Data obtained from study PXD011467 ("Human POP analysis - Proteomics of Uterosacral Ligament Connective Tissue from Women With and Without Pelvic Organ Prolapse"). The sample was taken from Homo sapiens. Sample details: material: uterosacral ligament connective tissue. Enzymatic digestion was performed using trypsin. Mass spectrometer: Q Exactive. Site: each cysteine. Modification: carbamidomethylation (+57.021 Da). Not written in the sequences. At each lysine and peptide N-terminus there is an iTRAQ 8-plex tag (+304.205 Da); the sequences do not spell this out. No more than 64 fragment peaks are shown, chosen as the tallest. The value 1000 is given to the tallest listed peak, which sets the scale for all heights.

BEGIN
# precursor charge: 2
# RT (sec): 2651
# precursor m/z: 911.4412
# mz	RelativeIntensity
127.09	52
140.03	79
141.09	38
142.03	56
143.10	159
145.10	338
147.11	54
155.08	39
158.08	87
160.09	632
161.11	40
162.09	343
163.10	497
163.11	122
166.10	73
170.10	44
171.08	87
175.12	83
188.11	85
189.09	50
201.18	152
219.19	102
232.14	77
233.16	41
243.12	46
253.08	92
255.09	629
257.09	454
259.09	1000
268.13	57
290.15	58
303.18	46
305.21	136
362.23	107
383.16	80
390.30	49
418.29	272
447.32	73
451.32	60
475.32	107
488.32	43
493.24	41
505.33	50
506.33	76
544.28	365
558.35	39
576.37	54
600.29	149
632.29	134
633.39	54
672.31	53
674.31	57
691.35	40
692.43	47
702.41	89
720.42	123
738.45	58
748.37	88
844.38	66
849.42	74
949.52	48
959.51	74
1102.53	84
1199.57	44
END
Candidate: GDGGPPGMTGFP(+15.99)GAAGR, probability 0.40 / something unlisted, probability 0.60
Neutral mass: 1820.868 Da
Annotated peaks: y6 544.28, b1 362.23, y8 748.37, y1 175.12, y2 232.14, y9 849.42, y3 303.18, y7 691.35